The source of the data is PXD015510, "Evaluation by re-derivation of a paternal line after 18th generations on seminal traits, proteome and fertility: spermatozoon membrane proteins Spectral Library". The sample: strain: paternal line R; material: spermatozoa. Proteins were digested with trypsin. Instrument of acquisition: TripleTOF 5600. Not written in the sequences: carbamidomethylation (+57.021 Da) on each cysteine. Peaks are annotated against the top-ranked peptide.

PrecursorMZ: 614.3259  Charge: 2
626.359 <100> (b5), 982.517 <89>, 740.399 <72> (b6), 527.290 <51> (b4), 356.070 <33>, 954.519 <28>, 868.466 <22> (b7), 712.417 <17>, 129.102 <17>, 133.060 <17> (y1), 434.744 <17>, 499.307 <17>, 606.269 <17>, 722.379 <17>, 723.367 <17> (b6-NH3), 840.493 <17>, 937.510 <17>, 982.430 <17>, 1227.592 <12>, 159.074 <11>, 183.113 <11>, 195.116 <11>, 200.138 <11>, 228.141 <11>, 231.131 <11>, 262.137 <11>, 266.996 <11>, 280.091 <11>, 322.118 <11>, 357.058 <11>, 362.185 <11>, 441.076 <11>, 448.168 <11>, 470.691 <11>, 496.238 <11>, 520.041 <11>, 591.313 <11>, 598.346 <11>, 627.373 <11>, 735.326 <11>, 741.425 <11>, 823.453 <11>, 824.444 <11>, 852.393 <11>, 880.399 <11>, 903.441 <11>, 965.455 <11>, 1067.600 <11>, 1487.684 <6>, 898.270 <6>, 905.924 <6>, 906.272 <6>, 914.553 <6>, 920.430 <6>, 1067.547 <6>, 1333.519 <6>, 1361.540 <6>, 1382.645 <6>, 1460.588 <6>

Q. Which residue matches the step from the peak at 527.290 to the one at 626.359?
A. Gap 99.069: valine (V), residue mass 99.068.

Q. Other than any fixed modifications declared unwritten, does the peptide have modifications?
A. No, none.

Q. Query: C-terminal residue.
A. Asparagine [N].

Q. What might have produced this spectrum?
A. LRQEVNQNLN (firm, 99%)

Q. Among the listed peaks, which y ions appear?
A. y1.

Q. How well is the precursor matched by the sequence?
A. Error +0.4 ppm vs. calculated m/z 614.3257.

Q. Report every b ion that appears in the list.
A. b4, b5, b6 and b7.

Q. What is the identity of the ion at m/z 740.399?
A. m/z 740.399 is identified as b6, representing the first 6 residues (LRQEVN), charge 1+.